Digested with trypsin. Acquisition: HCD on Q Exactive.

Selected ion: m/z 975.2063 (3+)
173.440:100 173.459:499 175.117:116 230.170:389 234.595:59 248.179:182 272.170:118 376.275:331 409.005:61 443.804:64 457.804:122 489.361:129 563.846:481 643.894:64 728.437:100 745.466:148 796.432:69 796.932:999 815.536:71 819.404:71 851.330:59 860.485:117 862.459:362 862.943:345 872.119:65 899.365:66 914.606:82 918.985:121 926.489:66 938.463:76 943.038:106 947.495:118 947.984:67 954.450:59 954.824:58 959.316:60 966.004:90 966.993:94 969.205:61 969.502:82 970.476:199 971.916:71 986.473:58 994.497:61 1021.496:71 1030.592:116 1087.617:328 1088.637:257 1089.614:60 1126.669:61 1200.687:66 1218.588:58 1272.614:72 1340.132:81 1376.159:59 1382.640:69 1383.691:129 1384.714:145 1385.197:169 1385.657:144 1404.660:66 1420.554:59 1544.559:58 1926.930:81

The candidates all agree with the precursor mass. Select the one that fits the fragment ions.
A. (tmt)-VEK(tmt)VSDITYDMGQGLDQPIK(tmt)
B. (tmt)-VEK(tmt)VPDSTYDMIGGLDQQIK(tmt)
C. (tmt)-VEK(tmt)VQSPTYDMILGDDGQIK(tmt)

Selected: B, (tmt)-VEK(tmt)VPDSTYDMIGGLDQQIK(tmt). Match counts for b and y ions: 5 for A, 14 for B and 5 for C.

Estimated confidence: 99%
What each peak is: cleaved tag = 230.170; y1 = 376.275; b4++ = 457.804; y2 = 489.361; b6++ = 563.846; y4-NH3 = 728.437; y4 = 745.466; y12-H2O++ = 796.432; b10++ = 796.932; b3 = 815.536; y5 = 860.485; b11++ = 862.459; b4 = 914.606; b12++ = 918.985; b13++ = 947.495; y15-H2O++ = 947.984; b14-H2O++ = 966.993; precursor-H2O+++ = 969.205; y7 = 1030.592; y8 = 1087.617; b6 = 1126.669; y9 = 1200.687